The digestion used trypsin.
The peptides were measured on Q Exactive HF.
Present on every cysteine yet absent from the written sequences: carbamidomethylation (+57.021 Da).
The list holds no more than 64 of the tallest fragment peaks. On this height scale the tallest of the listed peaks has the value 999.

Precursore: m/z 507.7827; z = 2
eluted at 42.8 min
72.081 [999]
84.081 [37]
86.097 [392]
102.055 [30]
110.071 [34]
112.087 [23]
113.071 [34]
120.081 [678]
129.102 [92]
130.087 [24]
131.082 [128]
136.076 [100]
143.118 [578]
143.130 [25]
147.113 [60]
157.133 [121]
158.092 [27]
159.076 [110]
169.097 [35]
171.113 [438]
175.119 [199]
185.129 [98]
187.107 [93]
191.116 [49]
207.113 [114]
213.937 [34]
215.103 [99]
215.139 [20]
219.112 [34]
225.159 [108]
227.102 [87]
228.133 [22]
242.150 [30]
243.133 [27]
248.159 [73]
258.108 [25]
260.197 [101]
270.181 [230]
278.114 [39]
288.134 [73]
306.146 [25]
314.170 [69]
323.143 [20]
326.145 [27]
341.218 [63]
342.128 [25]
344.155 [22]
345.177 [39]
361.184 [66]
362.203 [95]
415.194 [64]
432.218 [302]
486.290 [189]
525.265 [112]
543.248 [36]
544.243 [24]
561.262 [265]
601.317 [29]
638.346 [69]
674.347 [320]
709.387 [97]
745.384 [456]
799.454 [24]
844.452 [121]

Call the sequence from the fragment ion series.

For the precursor at m/z 507.7827 in charge state 2+, the neutral mass is 1013.551 Da.

y ions in order from the C-terminus, measured from water plus a proton (19.018):
y1 175.119: +156.101 = R
y 361.184: +186.065 = tentatively W, or A + D, or E + G, order unknown
y 432.218: +71.034 = A
y 561.262: +129.044 = E
y 674.347: +113.085 = L/I
y 745.384: +71.037 = A
y 844.452: +99.068 = V
The gap from the last y ion to the whole peptide (MH+) is 170.11, which corresponds to tentatively A + V, or G + L/I, order unknown

From the N-terminus, the b series, with one proton (1.007) as its origin:
b2 171.113: +170.106 = tentatively A + V, or G + L/I, order unknown
b3 270.181: +99.068 = V
b4 341.218: +71.037 = A

Sequence with mass gaps: [170.106]VALEA[186.065]R. L is written for L/I.

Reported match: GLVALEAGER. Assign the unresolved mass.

GL weighs 170.106, for the gap of 170.106.
GE weighs 186.064, for the gap of 186.065.
The whole peptide comes to 1013.551 Da, against 1013.551 measured.

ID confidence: 99%
Peak annotations:
ion	m/z
immonium V	72.081
a2	143.118
y7	745.384
b2	171.113
immonium L/I	86.097
y6	674.347
y4	432.218
y5	561.262
b3	270.181
y1	175.119
y8	844.452
internal AL-CO	157.133
internal AL	185.129
internal ALE	314.170
y3	361.184
y4-NH3	415.194
b4	341.218
y5-H2O	543.248
immonium E	102.055
internal LE	243.133
y1-NH3	158.092
internal EAG	258.108
immonium R-NH3	112.087
y3-NH3	344.155
internal LE-CO	215.139
Another precursor seems to contribute: ASFALYNTK, 2+, precursor 507.77. Ions: y1 147.113, b2 159.076, y2 248.159, b3 306.146, y3 362.203, y4 525.265, y5 638.346, y6 709.387